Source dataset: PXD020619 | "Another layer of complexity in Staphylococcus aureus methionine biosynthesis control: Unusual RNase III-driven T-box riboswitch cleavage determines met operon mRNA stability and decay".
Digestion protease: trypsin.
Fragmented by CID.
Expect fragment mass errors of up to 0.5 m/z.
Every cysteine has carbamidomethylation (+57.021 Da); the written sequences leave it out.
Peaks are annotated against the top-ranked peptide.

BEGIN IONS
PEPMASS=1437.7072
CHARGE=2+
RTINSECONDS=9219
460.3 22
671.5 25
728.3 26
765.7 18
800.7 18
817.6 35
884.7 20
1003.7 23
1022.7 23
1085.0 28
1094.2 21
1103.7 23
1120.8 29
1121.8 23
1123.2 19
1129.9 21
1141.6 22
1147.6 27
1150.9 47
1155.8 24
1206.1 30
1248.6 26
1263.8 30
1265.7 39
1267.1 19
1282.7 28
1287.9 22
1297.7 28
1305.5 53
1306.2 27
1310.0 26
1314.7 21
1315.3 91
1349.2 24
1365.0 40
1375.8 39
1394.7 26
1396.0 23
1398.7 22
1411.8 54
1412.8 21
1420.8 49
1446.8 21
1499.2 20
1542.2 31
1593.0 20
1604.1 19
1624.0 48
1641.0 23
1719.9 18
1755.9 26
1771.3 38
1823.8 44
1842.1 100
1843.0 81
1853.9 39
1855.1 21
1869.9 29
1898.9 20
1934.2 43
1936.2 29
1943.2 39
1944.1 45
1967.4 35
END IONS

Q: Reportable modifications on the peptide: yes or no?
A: Yes, the peptide is modified: a heavy SILAC label on K15.

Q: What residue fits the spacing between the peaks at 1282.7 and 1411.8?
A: With a residue mass of 129.0, glutamate (E) matches the gap of 129.1.

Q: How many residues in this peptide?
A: 25 residues.

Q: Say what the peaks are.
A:
671.5 y6-NH3
765.7 a7
817.6 y7
1003.7 b9-H2O
1094.2 b19^2
1103.7 b10-NH3
1120.8 b10
1121.8 b10 isotope
1150.9 b20^2
1282.7 y11
1365.0 b12
1411.8 y12
1412.8 y12 isotope
1446.8 b13-NH3
1593.0 b14
1842.1 b16
1843.0 b16 isotope
1853.9 y16
1855.1 y16 isotope
1943.2 b17
1944.1 b17 isotope
1967.4 y17

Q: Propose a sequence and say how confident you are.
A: STIQYISDLVDEVEK[Label:13C(6)15N(2)]LTDEIEQANN [0.99]

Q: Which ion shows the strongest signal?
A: You are looking at b16 at m/z 1842.1, which corresponds to the first 16 residues (STIQYISDLVDEVEKL), charge 1+.

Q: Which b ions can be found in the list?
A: b10, b12, b14, b16, b17, b19 and b20.